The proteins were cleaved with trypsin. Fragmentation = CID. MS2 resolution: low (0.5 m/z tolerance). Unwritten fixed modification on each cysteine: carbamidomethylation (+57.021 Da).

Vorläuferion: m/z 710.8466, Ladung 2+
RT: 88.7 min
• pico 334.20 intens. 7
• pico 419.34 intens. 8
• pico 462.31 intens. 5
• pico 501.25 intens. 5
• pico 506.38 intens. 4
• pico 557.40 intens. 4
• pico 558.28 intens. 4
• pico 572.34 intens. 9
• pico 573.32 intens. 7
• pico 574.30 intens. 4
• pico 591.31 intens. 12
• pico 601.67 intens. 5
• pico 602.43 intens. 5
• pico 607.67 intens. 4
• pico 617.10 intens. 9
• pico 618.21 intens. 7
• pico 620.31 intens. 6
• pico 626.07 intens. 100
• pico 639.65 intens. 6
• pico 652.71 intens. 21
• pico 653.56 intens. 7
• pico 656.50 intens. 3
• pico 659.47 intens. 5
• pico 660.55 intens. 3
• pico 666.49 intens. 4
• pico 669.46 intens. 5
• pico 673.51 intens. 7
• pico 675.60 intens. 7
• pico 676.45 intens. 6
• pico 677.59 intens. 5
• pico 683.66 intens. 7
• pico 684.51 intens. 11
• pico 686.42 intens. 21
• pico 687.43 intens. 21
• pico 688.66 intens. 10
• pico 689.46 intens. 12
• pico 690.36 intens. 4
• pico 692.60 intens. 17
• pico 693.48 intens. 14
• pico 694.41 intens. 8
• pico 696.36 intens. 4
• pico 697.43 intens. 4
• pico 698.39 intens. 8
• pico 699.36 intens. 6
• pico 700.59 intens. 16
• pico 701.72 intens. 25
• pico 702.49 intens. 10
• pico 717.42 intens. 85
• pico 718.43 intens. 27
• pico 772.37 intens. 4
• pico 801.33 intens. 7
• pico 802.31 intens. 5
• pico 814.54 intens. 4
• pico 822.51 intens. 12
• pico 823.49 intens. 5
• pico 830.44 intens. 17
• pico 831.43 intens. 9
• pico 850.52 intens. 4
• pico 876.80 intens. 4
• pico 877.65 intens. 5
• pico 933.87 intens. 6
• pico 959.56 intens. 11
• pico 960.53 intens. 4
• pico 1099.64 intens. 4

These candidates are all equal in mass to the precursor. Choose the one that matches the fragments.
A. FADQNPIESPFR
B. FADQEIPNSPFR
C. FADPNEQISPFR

Selected: B, FADQEIPNSPFR. Ion types: b and y; matched: 8 for A, 12 for B and 7 for C.

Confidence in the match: near certain, 99%
Fragment assignments:
- y3, 419.34
- y4, 506.38
- y5, 620.31
- y6, 717.42
- y7, 830.44
- y8, 959.56
- b3, 334.20
- b4, 462.31
- b5, 591.31
- b10, 1099.64
- b6-H2O, 686.42
- p-H2O++, 701.72
- y6 iso1, 718.43
- y7 iso1, 831.43
- y8 iso1, 960.53